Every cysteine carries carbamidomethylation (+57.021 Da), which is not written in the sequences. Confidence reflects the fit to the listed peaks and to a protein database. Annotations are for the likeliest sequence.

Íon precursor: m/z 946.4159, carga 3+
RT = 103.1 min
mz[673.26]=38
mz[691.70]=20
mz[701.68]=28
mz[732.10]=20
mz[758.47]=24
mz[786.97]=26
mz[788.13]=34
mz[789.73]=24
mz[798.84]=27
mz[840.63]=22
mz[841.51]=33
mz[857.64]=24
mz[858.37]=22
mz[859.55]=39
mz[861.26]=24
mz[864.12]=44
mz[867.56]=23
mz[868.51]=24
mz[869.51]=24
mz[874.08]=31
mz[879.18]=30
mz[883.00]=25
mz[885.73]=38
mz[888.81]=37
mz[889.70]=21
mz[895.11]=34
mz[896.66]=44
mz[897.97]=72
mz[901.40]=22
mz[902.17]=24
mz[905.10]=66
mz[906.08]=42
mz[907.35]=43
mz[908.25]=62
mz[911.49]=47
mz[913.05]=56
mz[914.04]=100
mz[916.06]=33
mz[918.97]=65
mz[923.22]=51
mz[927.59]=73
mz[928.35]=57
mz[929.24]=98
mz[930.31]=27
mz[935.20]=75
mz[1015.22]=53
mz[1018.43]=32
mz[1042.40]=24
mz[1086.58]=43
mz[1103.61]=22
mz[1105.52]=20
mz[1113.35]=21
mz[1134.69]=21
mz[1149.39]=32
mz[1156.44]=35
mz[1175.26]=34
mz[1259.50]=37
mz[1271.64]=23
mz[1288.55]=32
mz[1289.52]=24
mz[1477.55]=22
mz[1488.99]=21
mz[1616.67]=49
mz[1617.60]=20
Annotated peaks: 673.26 [y6]; 701.68 [b14^2]; 788.13 [y7]; 867.56 [y16^2]; 896.66 [b18^2]; 1103.61 [y10]; 1288.55 [b13 or b25^2]
Peptide call: SLADELSAMDAALLDMSGEEDPDAQDK, very likely, 90%
Chemical formula: C115H185N29O50S2 | Theoretical neutral mass: 2836.2267 Da | Error: -0.3 ppm | Cleavages seen: 6 of 26 | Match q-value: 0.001 | Precursor neutral mass: 2836.226 Da | Residues whose order the peaks leave open: S1-A11, A12-L14, D15-S17, P22-K27

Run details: The peptides result from digestion with trypsin. The fragmentation method was CID. The fragment scans are low resolution (about ±0.5 m/z).